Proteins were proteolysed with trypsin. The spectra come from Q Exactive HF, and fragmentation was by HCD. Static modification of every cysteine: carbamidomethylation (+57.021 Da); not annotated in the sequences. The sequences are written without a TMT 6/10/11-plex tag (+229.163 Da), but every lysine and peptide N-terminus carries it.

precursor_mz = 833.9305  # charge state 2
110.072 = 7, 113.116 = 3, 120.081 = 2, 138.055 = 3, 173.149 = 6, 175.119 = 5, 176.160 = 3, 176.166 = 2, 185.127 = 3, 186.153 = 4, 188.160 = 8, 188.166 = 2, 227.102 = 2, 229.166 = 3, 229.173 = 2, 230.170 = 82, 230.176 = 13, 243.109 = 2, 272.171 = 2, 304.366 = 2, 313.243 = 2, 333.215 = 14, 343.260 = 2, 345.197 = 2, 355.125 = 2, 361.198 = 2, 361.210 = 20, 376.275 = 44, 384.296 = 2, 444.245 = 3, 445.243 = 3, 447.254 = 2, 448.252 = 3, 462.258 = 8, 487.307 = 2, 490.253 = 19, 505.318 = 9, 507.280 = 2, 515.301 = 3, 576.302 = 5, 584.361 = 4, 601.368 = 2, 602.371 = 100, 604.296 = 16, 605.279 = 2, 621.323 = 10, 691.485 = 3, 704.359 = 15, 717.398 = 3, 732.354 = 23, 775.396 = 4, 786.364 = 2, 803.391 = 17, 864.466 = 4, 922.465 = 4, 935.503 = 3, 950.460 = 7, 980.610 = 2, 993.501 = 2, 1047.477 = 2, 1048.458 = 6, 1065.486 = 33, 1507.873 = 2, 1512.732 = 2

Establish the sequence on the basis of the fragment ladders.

For the precursor at m/z 833.9305 in charge state 2+, the neutral mass is 1665.846 Da.

y series, C-terminal residue first, counted from water plus a proton (19.018):
y1 376.275: +357.257 = K(+229.16)
y2 505.318: +129.043 = E
y3 602.371: +97.053 = P
y4 717.398: +115.027 = D
y5 864.466: +147.068 = F
y6 935.503: +71.037 = A
Gap between the last y ion and the whole peptide (MH+): 731.35 = a gap that this step does not resolve

For the b series, read from the N-terminus and start from a proton (1.007):
b1 361.210: +360.203 = M with the terminal +229.16
b2 490.253: +129.043 = E
b3 604.296: +114.043 = N
b4 732.354: +128.058 = Q
b5 803.391: +71.037 = A
b6 950.460: +147.069 = F
b7 1065.486: +115.026 = D
MH+ minus water minus the last b ion: 583.36 = a gap that this step does not resolve

Match: MENQAFDPEK, calculated mass 1665.844 Da.

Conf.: 0.99
Peak assignments:
y3: 602.371
whole tag: 230.170
y1: 376.275
b7: 1065.486
b4: 732.354
b1: 361.210
b2: 490.253
b5: 803.391
b3: 604.296
a4: 704.359
a1: 333.215
y2: 505.318
a2: 462.258
b6: 950.460
b7-NH3: 1048.458
a3: 576.302
a5: 775.396
a6: 922.465
y5: 864.466
y3-H2O: 584.361
y4: 717.398
y6: 935.503
b5-NH3: 786.364
F immonium: 120.081
internal PE: 227.102
b7-H2O: 1047.477
internal NQ: 243.109
y2-H2O: 487.307